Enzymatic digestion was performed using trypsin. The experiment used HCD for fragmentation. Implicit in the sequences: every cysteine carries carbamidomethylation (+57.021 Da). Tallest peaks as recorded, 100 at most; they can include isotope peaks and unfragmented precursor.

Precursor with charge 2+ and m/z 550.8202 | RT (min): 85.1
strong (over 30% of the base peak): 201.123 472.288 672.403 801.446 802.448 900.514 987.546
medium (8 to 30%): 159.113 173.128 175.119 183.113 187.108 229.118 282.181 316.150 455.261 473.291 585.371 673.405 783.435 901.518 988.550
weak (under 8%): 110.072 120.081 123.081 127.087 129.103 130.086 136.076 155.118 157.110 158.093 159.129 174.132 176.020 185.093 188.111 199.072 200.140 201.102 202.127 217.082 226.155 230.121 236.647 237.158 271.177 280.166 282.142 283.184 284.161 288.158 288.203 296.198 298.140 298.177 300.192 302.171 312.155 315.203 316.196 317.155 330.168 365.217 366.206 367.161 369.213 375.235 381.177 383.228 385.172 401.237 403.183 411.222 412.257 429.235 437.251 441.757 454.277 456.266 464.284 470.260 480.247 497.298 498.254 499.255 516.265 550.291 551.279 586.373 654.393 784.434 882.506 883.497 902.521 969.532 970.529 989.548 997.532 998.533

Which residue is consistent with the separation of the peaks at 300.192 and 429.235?
Observed difference: 129.043. Matching residue: glutamate (E). Residue mass: 129.043.

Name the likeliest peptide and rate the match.
ISVESIPSLR
Est. probability: 99%

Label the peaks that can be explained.
m/z 157.110: y1-H2O+
m/z 158.093: y1-NH3+
m/z 159.113: SV-CO internal
m/z 173.128: a2+
m/z 174.132: a2+ isotope
m/z 175.119: y1+
m/z 183.113: b2-H2O+
m/z 185.093: PS internal
m/z 187.108: SV internal
m/z 188.111: SV internal isotope
m/z 199.072: ES-H2O internal
m/z 201.123: b2+
m/z 202.127: b2+ isotope
m/z 217.082: ES internal
m/z 229.118: VE internal
m/z 230.121: VE internal isotope
m/z 271.177: y2-NH3+
m/z 280.166: SIP-H2O internal
m/z 282.181: b3-H2O+
m/z 283.184: b3-H2O+ isotope
m/z 288.203: y2+
m/z 298.140: SVE-H2O internal
m/z 298.177: SIP internal
m/z 300.192: b3+
m/z 312.155: ESI-H2O internal
m/z 316.150: SVE internal
m/z 317.155: SVE internal isotope
m/z 330.168: ESI internal
m/z 375.235: y3+
m/z 401.237: a4+
m/z 403.183: SVES internal
m/z 411.222: b4-H2O+
m/z 429.235: b4+
m/z 441.757: y8-H2O++
m/z 454.277: y4-H2O+
m/z 455.261: y4-NH3+
m/z 456.266: y4-NH3+ isotope
m/z 472.288: y4+
m/z 473.291: y4+ isotope
m/z 498.254: b5-H2O+
m/z 499.255: b5-H2O+ isotope
m/z 516.265: b5+
m/z 585.371: y5+
m/z 586.373: y5+ isotope
m/z 654.393: y6-H2O+
m/z 672.403: y6+
m/z 673.405: y6+ isotope
m/z 783.435: y7-H2O+
m/z 784.434: y7-H2O+ isotope
m/z 801.446: y7+
m/z 802.448: y7+ isotope
m/z 882.506: y8-H2O+
m/z 900.514: y8+
m/z 901.518: y8+ isotope
m/z 902.521: y8+ 2nd isotope
m/z 969.532: y9-H2O+
m/z 970.529: y9-H2O+ isotope
m/z 987.546: y9+
m/z 988.550: y9+ isotope
m/z 989.548: y9+ 2nd isotope